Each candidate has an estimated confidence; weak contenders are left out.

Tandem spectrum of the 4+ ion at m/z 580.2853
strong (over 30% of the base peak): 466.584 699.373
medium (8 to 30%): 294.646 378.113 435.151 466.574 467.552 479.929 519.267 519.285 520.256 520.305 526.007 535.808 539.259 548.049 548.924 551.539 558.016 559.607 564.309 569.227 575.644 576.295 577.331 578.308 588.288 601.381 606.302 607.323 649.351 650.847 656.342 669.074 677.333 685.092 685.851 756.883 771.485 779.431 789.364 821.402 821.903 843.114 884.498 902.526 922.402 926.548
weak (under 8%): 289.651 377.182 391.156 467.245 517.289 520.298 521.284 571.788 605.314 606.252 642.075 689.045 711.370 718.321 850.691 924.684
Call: RFSQSAEDPSSSHMGIKIRAGG - secure
Molecular formula: C96H156N32O33S
Error: -4.8 ppm
Share of listed intensity explained: 50%
Bond coverage: 11 of 21
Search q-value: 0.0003
Species: Mus musculus
Precursor neutral mass: 2317.112 Da
Stretches of unproven order: R1-Q4, G15-I16, K17-G22
Ion assignments: 699.373 is y14++, 466.584 is y14+++, 650.847 is y13++, 606.302 is b5, 519.267 is b4, 771.485 is y8, 756.883 is y15++, 588.288 is b5-H2O, 607.323 is y12++, 821.903 is y16++ iso1, 902.526 is y9, 821.402 is y16++, 789.364 is b7-NH3, 578.308 is a5, 294.646 is b5-H2O++, 601.381 is y6, 677.333 is b6, 520.298 is y10++

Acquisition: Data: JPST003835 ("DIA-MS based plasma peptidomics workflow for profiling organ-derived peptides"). organism=Mus musculus. Experimental condition: material: muscle; extract: endogenous peptide extract. Was there a digestion step? No, the peptides were measured without protease treatment. Instrument of acquisition: timsTOF HT.